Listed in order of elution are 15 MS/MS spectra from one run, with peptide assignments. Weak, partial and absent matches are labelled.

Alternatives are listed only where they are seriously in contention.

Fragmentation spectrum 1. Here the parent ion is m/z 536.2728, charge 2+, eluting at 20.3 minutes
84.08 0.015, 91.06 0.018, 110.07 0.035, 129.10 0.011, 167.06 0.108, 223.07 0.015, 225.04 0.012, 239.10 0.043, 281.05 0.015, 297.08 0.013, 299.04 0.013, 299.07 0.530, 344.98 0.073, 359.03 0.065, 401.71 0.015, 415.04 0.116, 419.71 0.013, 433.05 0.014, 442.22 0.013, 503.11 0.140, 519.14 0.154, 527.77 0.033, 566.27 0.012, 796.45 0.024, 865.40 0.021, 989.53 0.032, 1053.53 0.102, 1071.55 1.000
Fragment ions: -
Match: unidentified

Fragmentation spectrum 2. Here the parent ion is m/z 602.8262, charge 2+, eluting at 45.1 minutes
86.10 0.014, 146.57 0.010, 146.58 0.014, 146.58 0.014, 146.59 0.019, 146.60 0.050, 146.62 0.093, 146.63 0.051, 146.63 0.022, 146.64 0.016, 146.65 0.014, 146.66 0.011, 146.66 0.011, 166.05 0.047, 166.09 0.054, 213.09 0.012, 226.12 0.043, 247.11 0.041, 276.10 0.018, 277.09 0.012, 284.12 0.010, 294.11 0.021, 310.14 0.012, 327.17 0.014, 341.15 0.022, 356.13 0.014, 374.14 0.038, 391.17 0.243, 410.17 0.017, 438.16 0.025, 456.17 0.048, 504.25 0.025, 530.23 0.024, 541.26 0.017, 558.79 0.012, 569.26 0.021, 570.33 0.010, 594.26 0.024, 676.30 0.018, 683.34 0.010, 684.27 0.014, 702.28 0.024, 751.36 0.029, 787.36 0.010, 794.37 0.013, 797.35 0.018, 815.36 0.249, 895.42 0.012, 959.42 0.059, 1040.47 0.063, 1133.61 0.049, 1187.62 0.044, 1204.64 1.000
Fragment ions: -
Match: unknown

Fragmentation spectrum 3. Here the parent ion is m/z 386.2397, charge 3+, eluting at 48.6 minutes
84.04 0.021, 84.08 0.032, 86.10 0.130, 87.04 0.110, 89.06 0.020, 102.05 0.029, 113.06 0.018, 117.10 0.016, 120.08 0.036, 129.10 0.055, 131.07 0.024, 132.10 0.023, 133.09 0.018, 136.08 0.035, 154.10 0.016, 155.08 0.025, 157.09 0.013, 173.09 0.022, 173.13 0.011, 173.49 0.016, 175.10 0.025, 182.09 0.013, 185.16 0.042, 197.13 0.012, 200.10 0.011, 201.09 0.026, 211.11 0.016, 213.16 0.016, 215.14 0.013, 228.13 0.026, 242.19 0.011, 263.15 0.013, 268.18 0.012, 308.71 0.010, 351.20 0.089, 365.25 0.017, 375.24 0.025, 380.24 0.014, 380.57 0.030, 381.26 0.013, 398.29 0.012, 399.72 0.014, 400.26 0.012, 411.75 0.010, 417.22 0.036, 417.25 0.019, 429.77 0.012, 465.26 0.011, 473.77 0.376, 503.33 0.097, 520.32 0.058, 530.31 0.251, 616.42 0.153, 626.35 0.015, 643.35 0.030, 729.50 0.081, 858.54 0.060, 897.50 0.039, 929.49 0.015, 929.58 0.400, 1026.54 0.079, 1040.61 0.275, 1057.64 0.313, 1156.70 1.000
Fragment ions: 375.24 = y3 +RLS; 503.33 = y4 +K; 616.42 = y5 +L; 308.71 = y5++; 729.50 = y6 +I; 365.25 = y6++; 858.54 = y7 +E; 429.77 = y7++; 929.58 = y8 +A; 1057.64 = y9 +Q; 228.13 = b2 +VQ; 1040.61 = y9-NH3; 520.32 = y9-H2O++; 211.11 = b2-NH3; 380.24 = precursor-H2O+++; 380.57 = precursor-NH3+++; 1156.70 = precursor; 398.29 = int(LKR); 84.08 = immonium K-NH3; 86.10 = immonium L/I; 102.05 = immonium E
Match: VQAEILKRLS (confidence 99%)
Modified residues: none
Explained intensity: 62%
Order not fixed by the main ion series: R8-S10

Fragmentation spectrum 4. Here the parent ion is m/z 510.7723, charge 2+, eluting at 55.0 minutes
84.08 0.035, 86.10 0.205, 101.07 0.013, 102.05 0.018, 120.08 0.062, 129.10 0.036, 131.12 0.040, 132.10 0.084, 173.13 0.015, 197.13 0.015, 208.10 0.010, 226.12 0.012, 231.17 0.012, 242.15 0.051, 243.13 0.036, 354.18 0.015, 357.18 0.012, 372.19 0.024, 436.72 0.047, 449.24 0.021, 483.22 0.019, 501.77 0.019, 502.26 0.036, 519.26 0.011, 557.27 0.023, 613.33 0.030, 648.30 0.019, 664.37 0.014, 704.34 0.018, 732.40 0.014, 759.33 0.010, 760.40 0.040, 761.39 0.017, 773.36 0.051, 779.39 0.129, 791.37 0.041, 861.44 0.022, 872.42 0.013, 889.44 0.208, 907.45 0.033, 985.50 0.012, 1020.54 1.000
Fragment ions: 132.10 = y1 +L; 664.37 = y5; 779.39 = y6 +D; 907.45 = y7 +Q; 242.15 = b2 +LQ; 357.18 = b3 +D; 613.33 = b5 +KQ; 760.40 = b6 +F; 889.44 = b7 +E; 243.13 = y2-H2O; 372.19 = b6-NH3++; 872.42 = b7-NH3; 732.40 = a6; 861.44 = a7; 501.77 = precursor-H2O++; 502.26 = precursor-NH3++; 1020.54 = precursor; 519.26 = int(DKQF); 84.08 = immonium K-NH3; 86.10 = immonium L/I; 101.07 = immonium Q; 102.05 = immonium E; 120.08 = immonium F
Match: LQDKQFEL (confidence 98%)
Modified residues: none
Explained intensity: 83%
Order not fixed by the main ion series: K4-Q5

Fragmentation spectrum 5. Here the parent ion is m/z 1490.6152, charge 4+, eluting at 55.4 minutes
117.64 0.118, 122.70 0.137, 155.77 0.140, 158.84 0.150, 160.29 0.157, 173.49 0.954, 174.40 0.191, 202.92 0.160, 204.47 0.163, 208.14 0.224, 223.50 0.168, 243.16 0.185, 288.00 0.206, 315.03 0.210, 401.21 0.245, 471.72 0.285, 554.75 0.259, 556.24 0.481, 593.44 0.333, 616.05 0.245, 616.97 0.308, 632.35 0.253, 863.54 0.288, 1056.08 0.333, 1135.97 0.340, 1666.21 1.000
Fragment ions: -
Match: unassigned

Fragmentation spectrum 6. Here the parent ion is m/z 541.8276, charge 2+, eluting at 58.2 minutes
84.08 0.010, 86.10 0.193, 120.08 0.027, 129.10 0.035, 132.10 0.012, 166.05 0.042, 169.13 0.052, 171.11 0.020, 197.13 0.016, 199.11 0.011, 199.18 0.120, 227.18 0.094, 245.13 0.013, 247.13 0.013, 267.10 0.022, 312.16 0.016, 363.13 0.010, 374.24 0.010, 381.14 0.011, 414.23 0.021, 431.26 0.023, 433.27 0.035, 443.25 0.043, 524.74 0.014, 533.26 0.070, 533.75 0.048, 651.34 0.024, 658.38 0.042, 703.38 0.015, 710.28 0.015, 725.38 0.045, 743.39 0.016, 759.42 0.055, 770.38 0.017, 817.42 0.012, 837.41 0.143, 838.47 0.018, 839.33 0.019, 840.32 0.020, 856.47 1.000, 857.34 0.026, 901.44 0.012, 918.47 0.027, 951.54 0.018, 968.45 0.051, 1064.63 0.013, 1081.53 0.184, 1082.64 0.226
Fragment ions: 132.10 = y1 +L; 247.13 = y2 +D; 443.25 = y4 +PV; 658.38 = y6 +SK; 759.42 = y7 +T; 856.47 = y8 +P; 227.18 = b2 +LL; 951.54 = b9; 838.47 = y8-H2O; 199.18 = a2; 1082.64 = precursor; 169.13 = int(PV-CO); 171.11 = int(PT-CO); 197.13 = int(PV); 199.11 = int(PT); 312.16 = int(PVD); 414.23 = int(PTSK); 84.08 = immonium K-NH3; 86.10 = immonium L/I
Match: LLPTSKPVDL (confidence 98%)
Modified residues: none
Explained intensity: 66%
Order not fixed by the main ion series: S5-K6, P7-V8
Another precursor seems to contribute: ILFSNQNTM[Oxidation] [z=2] - 166.05 = y1; 267.10 = y2; 374.24 = b3; 381.14 = y3; 703.38 = b6; 710.28 = y6; 817.42 = b7; 857.34 = y7; 918.47 = b8

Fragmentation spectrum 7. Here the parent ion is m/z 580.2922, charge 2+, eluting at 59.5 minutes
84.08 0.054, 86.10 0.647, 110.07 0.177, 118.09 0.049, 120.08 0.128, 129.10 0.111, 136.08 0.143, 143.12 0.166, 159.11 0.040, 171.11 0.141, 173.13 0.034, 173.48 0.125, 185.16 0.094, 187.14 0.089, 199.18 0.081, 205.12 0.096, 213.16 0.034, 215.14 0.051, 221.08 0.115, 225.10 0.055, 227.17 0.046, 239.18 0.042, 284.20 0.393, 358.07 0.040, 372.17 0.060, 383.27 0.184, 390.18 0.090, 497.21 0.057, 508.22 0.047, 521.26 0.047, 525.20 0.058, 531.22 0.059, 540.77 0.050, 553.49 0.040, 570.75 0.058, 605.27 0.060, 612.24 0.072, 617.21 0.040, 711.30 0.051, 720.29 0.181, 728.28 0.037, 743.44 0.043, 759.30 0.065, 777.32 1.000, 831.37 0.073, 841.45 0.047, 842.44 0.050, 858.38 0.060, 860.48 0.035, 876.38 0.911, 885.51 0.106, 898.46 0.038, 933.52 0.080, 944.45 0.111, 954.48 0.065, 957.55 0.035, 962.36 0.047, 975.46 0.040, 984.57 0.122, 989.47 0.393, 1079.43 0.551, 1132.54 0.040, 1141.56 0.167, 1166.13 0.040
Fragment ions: 390.18 = y3 +HSF; 605.27 = y5 +SQ; 720.29 = y6 +D; 777.32 = y7 +G; 876.38 = y8 +V; 989.47 = y9 +I; 171.11 = b2 +GL; 284.20 = b3 +I; 383.27 = b4 +V; 372.17 = y3-H2O; 759.30 = y7-H2O; 858.38 = y8-H2O; 143.12 = a2; 185.16 = int(IV-CO); 199.18 = int(LI-CO); 213.16 = int(IV); 225.10 = int(HS); 227.17 = int(LI); 86.10 = immonium L/I; 110.07 = immonium H; 120.08 = immonium F
Match: GLIVGDSQHSF (confidence 98%)
Modified residues: none
Explained intensity: 60%
Order not fixed by the main ion series: G1-L2, S7-Q8, H9-F11

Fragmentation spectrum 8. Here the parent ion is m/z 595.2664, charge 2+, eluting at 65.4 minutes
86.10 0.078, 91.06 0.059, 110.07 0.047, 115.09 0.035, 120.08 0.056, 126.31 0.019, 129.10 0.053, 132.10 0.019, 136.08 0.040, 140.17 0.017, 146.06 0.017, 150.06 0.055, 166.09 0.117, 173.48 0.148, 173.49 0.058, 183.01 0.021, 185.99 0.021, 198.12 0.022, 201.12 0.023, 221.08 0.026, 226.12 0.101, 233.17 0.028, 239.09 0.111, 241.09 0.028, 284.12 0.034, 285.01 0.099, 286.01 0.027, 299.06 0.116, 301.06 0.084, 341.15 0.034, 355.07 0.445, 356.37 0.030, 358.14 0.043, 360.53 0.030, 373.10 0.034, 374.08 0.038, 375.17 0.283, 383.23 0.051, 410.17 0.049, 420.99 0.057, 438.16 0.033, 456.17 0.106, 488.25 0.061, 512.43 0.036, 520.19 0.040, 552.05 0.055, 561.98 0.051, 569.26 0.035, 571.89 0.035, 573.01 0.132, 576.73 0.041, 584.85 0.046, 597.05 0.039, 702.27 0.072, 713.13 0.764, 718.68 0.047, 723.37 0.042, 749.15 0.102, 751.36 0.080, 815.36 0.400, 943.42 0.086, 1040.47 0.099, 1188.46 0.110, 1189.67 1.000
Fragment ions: 150.06 = y1 +M; 375.17 = y3 +PQ; 488.25 = y4 +L; 943.42 = y9; 702.27 = b7; 815.36 = b8 +L; 1040.47 = b10 +PQ; 358.14 = y3-NH3; 751.36 = b8-CH4SO; 86.10 = immonium L/I
Match: VM[Oxidation]PGEGDLPQM (confidence 80%)

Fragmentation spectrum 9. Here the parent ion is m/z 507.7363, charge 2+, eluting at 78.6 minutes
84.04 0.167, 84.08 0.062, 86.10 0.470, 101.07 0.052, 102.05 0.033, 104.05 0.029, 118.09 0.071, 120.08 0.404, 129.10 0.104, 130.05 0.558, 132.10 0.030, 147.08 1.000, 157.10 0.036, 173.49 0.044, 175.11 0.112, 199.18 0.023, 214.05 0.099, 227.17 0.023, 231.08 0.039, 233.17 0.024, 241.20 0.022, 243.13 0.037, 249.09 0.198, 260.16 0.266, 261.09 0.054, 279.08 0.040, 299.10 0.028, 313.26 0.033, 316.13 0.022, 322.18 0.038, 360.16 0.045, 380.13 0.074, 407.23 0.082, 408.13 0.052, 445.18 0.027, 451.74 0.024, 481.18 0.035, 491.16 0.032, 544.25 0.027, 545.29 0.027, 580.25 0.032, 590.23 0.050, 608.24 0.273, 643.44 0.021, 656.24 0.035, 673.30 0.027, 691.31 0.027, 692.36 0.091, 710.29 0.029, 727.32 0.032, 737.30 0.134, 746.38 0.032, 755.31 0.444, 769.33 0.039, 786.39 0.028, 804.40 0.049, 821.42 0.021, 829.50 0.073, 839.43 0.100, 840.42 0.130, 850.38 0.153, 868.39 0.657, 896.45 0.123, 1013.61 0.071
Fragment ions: 147.08 = y1 +Q; 260.16 = y2 +L; 407.23 = y3 +F; 249.09 = b2 +TM[Oxidation]; 380.13 = b3 +M; 608.24 = b5 +EV; 755.31 = b6 +F; 868.39 = b7 +L; 130.05 = y1-NH3; 243.13 = y2-NH3; 231.08 = b2-H2O; 316.13 = b3-CH4SO; 445.18 = b4-CH4SO; 491.16 = b4-H2O; 544.25 = b5-CH4SO; 590.23 = b5-H2O; 691.31 = b6-CH4SO; 737.30 = b6-H2O; 804.40 = b7-CH4SO; 850.38 = b7-H2O; 580.25 = a5; 727.32 = a6; 261.09 = int(ME); 279.08 = int(M[Oxidation]M); 360.16 = int(MEV); 408.13 = int(M[Oxidation]ME); 86.10 = immonium L/I; 101.07 = immonium Q; 102.05 = immonium E; 104.05 = immonium M; 120.08 = immonium F
Match: TM[Oxidation]MEVFLQ (confidence 90%)
Modified residues: oxidation on M2
Explained intensity: 75%
Order not fixed by the main ion series: T1-M2, E4-V5
Another precursor seems to contribute: KSIDTFFGV [z=2] - 118.09 = y1; 175.11 = y2; 322.18 = y3; 545.29 = b5; 692.36 = b6; 839.43 = b7; 896.45 = b8

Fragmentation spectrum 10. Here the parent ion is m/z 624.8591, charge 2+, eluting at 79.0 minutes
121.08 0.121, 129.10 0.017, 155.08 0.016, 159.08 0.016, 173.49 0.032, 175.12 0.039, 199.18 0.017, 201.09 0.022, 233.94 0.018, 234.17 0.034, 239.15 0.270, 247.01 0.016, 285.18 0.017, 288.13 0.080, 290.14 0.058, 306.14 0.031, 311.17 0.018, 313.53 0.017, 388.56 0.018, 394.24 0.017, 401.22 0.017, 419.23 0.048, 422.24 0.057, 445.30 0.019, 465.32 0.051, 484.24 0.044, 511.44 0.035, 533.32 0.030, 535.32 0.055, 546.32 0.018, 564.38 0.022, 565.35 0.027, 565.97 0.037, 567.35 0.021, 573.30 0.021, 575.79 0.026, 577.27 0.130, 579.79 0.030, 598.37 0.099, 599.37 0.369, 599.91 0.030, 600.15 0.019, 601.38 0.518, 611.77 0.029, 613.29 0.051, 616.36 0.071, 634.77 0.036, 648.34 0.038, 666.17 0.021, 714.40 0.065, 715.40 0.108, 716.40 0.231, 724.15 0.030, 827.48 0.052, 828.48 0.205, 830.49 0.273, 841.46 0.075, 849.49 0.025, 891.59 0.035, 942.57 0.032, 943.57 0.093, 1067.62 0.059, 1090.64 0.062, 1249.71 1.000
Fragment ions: -
Match: no reliable match

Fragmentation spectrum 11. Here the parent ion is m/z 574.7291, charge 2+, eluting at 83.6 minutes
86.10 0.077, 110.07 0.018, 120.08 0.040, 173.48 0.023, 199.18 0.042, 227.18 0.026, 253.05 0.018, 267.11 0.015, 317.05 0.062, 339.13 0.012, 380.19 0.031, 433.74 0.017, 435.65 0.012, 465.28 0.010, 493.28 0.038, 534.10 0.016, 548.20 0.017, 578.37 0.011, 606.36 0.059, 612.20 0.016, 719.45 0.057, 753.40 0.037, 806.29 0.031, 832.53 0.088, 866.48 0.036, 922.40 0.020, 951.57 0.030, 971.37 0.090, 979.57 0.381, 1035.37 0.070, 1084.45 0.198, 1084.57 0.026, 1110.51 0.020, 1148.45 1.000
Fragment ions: -
Match: none found

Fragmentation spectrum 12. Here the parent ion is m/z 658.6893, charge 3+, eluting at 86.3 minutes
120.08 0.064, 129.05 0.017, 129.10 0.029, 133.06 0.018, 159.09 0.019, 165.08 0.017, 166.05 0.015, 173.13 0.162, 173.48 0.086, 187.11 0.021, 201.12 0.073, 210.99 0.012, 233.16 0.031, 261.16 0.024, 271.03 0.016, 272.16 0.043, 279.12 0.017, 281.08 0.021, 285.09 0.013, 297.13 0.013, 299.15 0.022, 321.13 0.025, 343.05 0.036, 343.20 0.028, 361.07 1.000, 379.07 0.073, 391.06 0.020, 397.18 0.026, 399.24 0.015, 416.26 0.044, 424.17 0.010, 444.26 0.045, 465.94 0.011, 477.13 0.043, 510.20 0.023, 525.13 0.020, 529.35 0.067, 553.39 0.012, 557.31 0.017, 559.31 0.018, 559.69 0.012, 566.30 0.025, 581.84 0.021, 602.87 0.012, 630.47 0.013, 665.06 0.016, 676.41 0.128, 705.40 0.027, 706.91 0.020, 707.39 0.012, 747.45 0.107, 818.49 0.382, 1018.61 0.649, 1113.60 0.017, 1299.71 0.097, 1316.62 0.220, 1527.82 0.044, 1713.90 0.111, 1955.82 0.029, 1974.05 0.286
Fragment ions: -
Match: unassigned

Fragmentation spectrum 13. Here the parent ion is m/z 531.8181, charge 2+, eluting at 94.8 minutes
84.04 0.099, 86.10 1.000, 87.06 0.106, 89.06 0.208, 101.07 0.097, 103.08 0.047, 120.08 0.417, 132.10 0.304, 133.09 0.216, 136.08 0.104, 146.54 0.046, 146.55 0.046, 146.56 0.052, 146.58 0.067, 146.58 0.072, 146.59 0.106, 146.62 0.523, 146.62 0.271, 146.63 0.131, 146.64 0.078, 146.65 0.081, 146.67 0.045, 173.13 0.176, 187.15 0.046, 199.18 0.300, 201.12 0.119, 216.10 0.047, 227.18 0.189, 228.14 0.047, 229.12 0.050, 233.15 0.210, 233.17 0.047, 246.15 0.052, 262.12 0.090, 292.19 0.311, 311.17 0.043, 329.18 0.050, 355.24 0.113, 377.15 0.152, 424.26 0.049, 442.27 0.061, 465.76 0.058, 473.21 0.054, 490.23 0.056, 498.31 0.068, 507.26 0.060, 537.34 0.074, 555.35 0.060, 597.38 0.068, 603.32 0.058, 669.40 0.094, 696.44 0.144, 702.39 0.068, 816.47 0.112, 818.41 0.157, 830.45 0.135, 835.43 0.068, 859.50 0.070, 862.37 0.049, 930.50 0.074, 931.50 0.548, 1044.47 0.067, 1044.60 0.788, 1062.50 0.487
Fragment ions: -
Match: no reliable match

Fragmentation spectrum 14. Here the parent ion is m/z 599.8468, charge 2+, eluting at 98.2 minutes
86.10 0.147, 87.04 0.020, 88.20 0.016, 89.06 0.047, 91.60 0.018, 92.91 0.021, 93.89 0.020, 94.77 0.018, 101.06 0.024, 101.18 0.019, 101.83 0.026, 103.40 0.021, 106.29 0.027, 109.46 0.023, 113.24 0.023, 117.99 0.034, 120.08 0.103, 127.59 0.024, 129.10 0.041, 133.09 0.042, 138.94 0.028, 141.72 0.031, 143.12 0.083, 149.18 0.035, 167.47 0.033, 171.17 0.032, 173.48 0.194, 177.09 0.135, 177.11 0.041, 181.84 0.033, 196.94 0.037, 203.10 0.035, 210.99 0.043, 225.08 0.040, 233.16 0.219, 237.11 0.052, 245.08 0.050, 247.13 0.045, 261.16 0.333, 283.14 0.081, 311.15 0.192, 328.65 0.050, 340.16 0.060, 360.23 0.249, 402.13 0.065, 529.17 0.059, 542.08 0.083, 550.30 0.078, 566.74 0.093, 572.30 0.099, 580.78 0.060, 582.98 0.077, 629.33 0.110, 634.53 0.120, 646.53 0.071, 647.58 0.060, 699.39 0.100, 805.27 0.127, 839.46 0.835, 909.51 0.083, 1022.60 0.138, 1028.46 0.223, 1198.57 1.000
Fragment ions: 177.09 = y2 +SA; 572.30 = y6; 629.33 = y7 +G; 839.46 = y9 +PL; 261.16 = b2 +FL; 360.23 = b3 +V; 909.51 = b9; 1022.60 = b10 +I; 233.16 = a2; 283.14 = int(PGQ); 340.16 = int(GPGQ); 550.30 = int(PLGPGQ); 86.10 = immonium L/I; 120.08 = immonium F
Match: FLVPLGPGQISA (confidence 95%)
Modified residues: none
Explained intensity: 42%
Order not fixed by the main ion series: F1-L2, P4-L5, P7-Q9, S11-A12

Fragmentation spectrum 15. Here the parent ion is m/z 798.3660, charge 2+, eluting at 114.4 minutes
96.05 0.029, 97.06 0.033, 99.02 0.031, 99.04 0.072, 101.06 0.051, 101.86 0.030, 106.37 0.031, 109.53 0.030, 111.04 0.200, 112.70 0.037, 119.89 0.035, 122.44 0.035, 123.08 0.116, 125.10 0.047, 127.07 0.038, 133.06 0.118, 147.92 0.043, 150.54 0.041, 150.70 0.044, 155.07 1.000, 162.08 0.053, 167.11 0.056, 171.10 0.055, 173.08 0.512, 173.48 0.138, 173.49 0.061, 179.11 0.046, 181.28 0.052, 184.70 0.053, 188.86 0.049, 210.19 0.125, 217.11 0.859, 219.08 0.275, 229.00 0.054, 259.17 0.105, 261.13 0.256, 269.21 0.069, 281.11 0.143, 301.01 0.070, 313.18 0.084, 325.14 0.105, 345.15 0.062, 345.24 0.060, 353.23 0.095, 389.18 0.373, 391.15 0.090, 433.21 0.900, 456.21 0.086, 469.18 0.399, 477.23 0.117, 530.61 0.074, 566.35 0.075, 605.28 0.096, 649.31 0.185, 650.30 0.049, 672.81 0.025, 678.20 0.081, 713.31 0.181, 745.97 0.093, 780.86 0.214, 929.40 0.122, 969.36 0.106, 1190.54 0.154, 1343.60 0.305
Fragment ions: -
Match: no peptide assigned

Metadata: This one is from Homo sapiens. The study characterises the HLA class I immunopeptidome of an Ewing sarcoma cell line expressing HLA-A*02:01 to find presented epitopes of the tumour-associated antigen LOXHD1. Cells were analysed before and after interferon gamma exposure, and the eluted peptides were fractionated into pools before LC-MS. The sample: run type: fraction series; strain: SK-N-MC expressing HLA-A*02:01; material: cells; health: Ewing sarcoma; treatment: untreated; extract: HLA class I peptides (bb7.2 immunoprecipitation); fraction: 10. The peptides were measured without protease digestion. Spectra were acquired on Orbitrap Fusion.